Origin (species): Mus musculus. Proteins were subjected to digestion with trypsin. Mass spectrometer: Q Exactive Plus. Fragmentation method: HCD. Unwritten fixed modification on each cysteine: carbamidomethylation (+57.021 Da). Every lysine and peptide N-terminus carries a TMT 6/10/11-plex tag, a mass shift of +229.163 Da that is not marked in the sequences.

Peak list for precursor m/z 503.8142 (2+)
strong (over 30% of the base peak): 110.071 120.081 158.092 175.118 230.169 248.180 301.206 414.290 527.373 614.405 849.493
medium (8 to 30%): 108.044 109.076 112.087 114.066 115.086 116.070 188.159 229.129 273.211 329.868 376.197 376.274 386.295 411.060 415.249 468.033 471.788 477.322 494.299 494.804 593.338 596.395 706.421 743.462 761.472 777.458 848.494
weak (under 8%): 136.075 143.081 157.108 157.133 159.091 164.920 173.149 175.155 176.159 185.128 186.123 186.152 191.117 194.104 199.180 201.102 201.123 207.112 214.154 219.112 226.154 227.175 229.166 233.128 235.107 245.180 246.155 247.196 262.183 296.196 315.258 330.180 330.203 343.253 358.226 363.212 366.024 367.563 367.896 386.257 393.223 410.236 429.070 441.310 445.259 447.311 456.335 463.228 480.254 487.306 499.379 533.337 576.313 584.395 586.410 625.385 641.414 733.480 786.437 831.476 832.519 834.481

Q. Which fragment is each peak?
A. Imm-R-NH3 (112.087); Imm-F (120.081); y1-H2O (157.108); y1-NH3 (158.092); y1 (175.118); int FA-CO (191.117); int IL-CO (199.180); int LS (201.123); int SF-CO (207.112); int FA (219.112); int IL (227.175); y2-NH3 (229.129); tag ion (230.169); int SF (235.107); y2 (246.155); a1 (273.211); b1 (301.206); y3-NH3 (376.197); a2 (386.295); y3 (393.223); b2 (414.290); y4-NH3 (463.228); y4 (480.254); p-H2O²⁺ (494.804); a3 (499.379); b3 (527.373); y5-NH3 (576.313); a4 (586.410); y5 (593.338); b4-H2O (596.395); b4 (614.405); y6 (706.421); a5 (733.480); b5-H2O (743.462); b5 (761.472)

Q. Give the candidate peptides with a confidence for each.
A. AILSFAR (0.99)

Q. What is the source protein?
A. E3 ubiquitin-protein ligase SHPRH (Shprh, Q7TPQ3), residues 1294 to 1300.

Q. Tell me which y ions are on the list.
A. y1, y2, y3, y4, y5 and y6.

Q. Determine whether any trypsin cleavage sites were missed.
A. It has none.